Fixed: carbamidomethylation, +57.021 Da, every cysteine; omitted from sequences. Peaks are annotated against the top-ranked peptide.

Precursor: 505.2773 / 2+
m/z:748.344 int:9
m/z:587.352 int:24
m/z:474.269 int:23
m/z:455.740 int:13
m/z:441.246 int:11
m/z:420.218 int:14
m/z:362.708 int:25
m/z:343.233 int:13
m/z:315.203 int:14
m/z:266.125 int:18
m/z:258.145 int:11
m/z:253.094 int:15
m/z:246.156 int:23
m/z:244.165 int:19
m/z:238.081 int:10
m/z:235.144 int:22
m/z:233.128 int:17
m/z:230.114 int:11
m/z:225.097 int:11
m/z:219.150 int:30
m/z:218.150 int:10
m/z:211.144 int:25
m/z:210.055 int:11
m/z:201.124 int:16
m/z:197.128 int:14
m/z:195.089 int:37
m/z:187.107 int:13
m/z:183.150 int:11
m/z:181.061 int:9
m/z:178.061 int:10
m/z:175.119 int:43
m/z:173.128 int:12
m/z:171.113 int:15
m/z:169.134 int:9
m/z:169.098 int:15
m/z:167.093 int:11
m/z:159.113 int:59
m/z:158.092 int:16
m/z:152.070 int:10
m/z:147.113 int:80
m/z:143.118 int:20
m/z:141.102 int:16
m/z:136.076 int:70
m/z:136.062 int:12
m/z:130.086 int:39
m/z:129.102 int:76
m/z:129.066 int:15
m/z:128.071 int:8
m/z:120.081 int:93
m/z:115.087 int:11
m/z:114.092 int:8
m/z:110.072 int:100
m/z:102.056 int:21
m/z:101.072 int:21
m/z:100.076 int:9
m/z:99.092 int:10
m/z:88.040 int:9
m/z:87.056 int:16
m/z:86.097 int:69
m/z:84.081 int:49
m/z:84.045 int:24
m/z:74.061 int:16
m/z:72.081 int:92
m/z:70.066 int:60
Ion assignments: 72.081 imm V | 84.045 imm E-H2O | 86.097 imm L/I | 88.040 imm D | 102.056 imm E | 110.072 imm H | 143.118 a2 | 158.092 y1-NH3 | 171.113 b2 | 175.119 y1 | 246.156 y2 | 258.145 a3 | 362.708 y6²⁺ | 420.218 y7²⁺ | 455.740 y8²⁺ | 474.269 y4 | 587.352 y5
Ranking:
1. VADHLVEAR (prob. 99%)
Chemical formula: C43H72N14O14; Theoretical neutral mass: 1008.5352 Da; Precursor error: +4.8 ppm; Explained intensity: 33%; Source protein: Conserved oligomeric Golgi complex subunit 8 (cogc-8, O44502); Residues: 159-167; Neutral mass: 1008.540 Da

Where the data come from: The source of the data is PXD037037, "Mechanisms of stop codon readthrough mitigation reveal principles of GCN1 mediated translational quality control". The study's record names Caenorhabditis elegans and Homo sapiens. The digestion used trypsin. The measurements used Q Exactive HF as the mass spectrometer and HCD for fragmentation.